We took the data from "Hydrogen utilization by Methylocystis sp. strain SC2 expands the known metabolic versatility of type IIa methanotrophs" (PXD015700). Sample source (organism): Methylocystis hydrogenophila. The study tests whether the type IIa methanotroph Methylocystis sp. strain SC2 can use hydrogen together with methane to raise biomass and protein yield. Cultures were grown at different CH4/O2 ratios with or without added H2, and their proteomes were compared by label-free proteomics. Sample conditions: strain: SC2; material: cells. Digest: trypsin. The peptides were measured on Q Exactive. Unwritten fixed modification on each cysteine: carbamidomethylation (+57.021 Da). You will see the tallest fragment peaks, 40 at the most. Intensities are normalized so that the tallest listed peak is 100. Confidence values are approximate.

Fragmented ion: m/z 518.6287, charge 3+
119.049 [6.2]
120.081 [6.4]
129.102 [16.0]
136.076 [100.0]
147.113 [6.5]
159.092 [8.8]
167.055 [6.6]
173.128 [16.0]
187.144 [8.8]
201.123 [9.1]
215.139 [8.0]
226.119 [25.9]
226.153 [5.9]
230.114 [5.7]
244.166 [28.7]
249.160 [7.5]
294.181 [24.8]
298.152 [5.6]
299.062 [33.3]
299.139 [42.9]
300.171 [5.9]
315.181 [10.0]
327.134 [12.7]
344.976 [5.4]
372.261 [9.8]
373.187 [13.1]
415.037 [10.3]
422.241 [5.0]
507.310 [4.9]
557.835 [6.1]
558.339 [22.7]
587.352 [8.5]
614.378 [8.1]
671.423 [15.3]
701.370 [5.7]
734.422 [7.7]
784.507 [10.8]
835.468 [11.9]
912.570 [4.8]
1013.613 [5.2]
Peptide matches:
1) YYLTTQLIWKPK: 0.99
Molecular formula: C77H116N16O18; Monoisotopic mass: 1552.8654 Da; Precursor error: -0.7 ppm; Intensity explained: 62%; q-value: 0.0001; Order not shown by the fragments: none
Interpreted peaks:
136.08,Imm-Y
299.14,a2
244.17,y2
558.34,y4
129.10,y1-H2O
671.42,y5
327.13,b2
784.51,y6
315.18,int WK
372.26,y3
187.14,int LT-CO
159.09,Imm-W
614.38,y10²⁺
215.14,int LT
147.11,y1
557.84,y9²⁺
226.15,y2-H2O
300.17,int IW
230.11,int TQ
1013.61,y8
507.31,y8²⁺
912.57,y7